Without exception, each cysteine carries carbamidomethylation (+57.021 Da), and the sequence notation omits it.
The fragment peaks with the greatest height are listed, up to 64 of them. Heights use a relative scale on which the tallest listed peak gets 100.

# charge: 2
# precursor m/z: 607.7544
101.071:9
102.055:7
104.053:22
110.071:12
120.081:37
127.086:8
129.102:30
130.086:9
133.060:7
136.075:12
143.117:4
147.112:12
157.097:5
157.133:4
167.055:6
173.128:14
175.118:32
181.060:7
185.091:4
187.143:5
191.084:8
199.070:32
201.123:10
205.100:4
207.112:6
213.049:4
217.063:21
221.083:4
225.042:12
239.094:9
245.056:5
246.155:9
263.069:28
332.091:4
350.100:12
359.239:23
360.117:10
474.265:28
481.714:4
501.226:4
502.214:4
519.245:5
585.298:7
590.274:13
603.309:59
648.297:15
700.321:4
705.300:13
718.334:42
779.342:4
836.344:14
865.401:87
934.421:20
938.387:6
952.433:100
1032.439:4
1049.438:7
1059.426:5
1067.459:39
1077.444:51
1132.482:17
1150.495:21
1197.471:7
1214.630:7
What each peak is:
| m/z | ion |
|---|---|
| 102.06 | immonium E |
| 104.05 | immonium M |
| 120.08 | immonium F |
| 175.12 | y_1 |
| 199.07 | b_2-CH4SO |
| 245.06 | b_2-H2O |
| 246.16 | y_2 |
| 263.07 | b_2 |
| 332.09 | b_3-H2O |
| 350.10 | b_3 |
| 359.24 | y_3 |
| 474.27 | y_4 |
| 585.30 | y_5-H2O |
| 603.31 | y_5 |
| 700.32 | y_6-H2O |
| 718.33 | y_6 |
| 865.40 | y_7 |
| 934.42 | y_8-H2O |
| 952.43 | y_8 |
| 1067.46 | y_9 |
Call: M[+15.9949]DSFDEDLAR
Match confidence: high
Mods: oxidation on M1 | Chemical formula: C49H75N13O21S | Calculated monoisotopic mass: 1213.4921 Da | Intensity explained: 58% | Bonds covered: 9 of 9 | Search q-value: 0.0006 | Neutral mass: 1213.494 Da | Order taken from the database: none

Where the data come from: The material is from Homo sapiens. Proteins were cut into peptides with trypsin. What were the spectra measured on? Q Exactive. Fragment m/z values are singly charged equivalents where a charge could be assigned, and as recorded otherwise.